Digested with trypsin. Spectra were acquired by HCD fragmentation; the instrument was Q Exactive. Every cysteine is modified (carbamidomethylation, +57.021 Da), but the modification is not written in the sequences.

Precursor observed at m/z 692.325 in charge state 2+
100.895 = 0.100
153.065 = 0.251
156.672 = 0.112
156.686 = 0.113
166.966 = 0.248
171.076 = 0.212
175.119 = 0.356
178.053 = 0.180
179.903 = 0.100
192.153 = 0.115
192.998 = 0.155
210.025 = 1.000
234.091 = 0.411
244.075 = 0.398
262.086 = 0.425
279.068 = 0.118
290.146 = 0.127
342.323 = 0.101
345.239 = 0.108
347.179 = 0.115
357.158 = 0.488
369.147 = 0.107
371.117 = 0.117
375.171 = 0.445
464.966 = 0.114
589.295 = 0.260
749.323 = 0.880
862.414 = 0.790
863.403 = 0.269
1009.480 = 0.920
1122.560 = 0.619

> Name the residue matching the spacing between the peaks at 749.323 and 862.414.
Gap 113.091: leucine or isoleucine (L/I), residue mass 113.084.

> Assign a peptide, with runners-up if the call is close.
CTLFICGIEDR
Match confidence: 99%

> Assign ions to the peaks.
{"y1": 175.12, "a2": 234.09, "b2-H2O": 244.08, "b2": 262.09, "y2": 290.15, "a3": 347.18, "b3-H2O": 357.16, "b3": 375.17, "y5": 589.30, "y6": 749.32, "y7": 862.41, "y8": 1009.48, "y9": 1122.56}

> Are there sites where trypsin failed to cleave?
No site was missed.

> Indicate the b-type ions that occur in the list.
b2 and b3.

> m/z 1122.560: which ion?
Peak m/z 1122.560 -> y9: the last 9 residues (LFICGIEDR), charge 1+.